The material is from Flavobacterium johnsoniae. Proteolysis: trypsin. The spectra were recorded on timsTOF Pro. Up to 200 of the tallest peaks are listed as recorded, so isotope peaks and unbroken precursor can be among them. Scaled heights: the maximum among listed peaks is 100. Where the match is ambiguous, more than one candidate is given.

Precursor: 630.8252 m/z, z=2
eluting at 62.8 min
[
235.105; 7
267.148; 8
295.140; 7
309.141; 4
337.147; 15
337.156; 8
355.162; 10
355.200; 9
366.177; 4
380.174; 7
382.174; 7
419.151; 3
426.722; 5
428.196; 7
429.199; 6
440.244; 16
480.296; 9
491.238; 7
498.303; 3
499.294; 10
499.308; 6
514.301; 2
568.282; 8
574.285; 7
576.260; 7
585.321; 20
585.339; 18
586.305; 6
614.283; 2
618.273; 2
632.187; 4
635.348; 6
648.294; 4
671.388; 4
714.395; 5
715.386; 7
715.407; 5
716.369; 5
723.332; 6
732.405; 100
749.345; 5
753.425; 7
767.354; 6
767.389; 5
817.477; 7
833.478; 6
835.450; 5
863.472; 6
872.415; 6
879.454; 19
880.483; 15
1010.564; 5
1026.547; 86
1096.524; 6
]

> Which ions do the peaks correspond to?
498.303 = y4 | 585.339 = y5 +S | 732.405 = y6 +F | 440.244 = y7²⁺ +F | 1026.547 = y8 +F | 235.105 = b2 +AY | 382.174 = b3 +F | 480.296 = y4-H2O | 714.395 = y6-H2O | 715.386 = y6-NH3 | 586.305 = y9-H2O²⁺ | 1096.524 = b9-H2O

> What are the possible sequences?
{"AYFFFSHTIK": 0.99}

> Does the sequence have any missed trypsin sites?
None were missed.

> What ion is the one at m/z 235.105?
m/z 235.105 is due to b2, that is, the first 2 residues (AY), charge 1+.

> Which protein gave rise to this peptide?
Saccharopine dehydrogenase [NAD(+), L-lysine-forming] (SAMN05444388_102345, A0A1M5J264), residues 84 to 93; the same sequence is also encoded elsewhere (other genes: 1).